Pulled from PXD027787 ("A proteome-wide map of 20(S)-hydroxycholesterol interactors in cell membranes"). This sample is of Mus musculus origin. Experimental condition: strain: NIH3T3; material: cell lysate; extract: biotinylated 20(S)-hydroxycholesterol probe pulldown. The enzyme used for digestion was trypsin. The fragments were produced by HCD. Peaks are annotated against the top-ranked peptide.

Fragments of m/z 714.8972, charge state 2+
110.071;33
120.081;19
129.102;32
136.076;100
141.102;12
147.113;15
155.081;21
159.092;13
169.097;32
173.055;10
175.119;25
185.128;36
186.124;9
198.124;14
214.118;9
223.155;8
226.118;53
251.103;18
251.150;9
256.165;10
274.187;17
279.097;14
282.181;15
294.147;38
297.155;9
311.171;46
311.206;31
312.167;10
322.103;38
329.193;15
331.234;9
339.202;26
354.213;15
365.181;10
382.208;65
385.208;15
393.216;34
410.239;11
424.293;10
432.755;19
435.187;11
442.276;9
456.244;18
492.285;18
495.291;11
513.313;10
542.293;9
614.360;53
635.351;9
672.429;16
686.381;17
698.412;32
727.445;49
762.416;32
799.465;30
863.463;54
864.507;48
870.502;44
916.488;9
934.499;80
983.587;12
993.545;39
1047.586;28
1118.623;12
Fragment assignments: a_1 129.102 | y_1 147.113 | a_2 186.124 | b_2 214.118 | internal GPA 226.118 | internal ALA 256.165 | internal PAL 282.181 | y_2 294.147 | b_3 311.171 | internal GPAL 339.202 | a_4 354.213 | b_4 382.208 | y_3 393.216 | y_4 492.285 | b_5 495.291 | y_7 762.416 | y_8-CH4SO 799.465 | y_8 863.463 | y_9-CH4SO 870.502 | y_9-H2O 916.488 | y_9 934.499 | y_10-CH4SO 983.587 | y_10 1047.586 | y_11 1118.623
Plausible peptides: {"[Carbamyl]-LGPALATGNVVVM[Oxidation]K": "85%", "another sequence or form": "15%"}
Molecular formula: C62H109N17O19S
Error: -0.6 ppm
Intensity explained: 44%
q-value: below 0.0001
Source protein: Aldehyde dehydrogenase, mitochondrial (Aldh2, P47738)
Protein positions: 198-211
Protein's organism: Mus musculus
Residues whose order the peaks leave open: L1-G2, G8-V10